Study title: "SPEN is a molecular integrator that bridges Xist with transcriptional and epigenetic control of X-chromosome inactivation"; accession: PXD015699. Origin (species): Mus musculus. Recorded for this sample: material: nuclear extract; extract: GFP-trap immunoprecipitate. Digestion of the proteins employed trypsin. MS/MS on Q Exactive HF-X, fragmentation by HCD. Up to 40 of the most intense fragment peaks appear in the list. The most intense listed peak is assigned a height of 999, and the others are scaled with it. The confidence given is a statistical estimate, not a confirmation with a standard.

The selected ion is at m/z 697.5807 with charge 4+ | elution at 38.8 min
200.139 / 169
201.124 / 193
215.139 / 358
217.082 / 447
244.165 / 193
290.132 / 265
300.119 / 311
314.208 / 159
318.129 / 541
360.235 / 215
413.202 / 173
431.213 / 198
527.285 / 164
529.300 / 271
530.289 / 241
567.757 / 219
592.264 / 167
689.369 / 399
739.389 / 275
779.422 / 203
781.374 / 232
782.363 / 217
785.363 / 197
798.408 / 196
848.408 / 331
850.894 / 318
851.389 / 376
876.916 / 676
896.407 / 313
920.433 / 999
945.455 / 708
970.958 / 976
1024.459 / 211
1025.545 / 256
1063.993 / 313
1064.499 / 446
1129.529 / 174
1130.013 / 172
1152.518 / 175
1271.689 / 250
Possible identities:
1. TDTLVMWTSGSSQNDTHKDRPPEGK (90%)
Modified residues: none; Formula: C116H183N35O43S; Error: +0.3 ppm; Share of listed intensity explained: 57%; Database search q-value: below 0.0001; Organism: Mus musculus; Order taken from the database: T1-D2, S11-K18, D19-R20, P21-K25
Labelled peaks:
527.285: y5
798.408: y7
848.408: y15^2
876.916: y16^2
920.433: y17^2
970.958: y18^2
1063.993: y19^2
1129.529: y20^2
217.082: b2
318.129: b3
431.213: b4
530.289: b5
781.374: y7-17
300.119: b3-18
413.202: b4-18
290.132: a3
215.139: TL internal
314.208: TLV internal
1064.499: y19^2 isotope